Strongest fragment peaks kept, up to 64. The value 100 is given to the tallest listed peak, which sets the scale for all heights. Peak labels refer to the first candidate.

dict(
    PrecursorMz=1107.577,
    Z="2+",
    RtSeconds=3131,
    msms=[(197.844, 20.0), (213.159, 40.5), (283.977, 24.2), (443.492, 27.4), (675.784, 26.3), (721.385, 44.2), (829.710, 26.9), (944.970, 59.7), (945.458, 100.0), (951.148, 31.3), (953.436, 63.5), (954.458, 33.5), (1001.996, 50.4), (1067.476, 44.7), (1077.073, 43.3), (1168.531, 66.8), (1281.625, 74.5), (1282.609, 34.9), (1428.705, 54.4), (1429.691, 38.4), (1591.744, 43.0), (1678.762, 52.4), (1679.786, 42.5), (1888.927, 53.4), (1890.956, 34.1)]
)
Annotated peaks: 953.436 y7 | 1067.476 y8 +N | 1168.531 y9 +T | 1281.625 y10 +I | 1428.705 y11 +F | 1591.744 y12 +Y | 1678.762 y13 +S | 1888.927 y15 +PI | 944.970 y15 2+ | 213.159 b2 +LV
Leading candidate: LVLPISYFITNPFENW[+31.9898]TK
Posterior probability: 80%
Close rivals: something else [20%]
Measured neutral mass: 2213.139 Da

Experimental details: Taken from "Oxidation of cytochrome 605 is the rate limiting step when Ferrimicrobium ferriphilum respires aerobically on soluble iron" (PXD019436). This sample is of Ferrimicrobium acidiphilum DSM 19497 origin. Experimental condition: strain: DSM 19497; material: cells. For digestion, trypsin was used. Acquisition details: instrument Orbitrap Fusion, fragmentation HCD.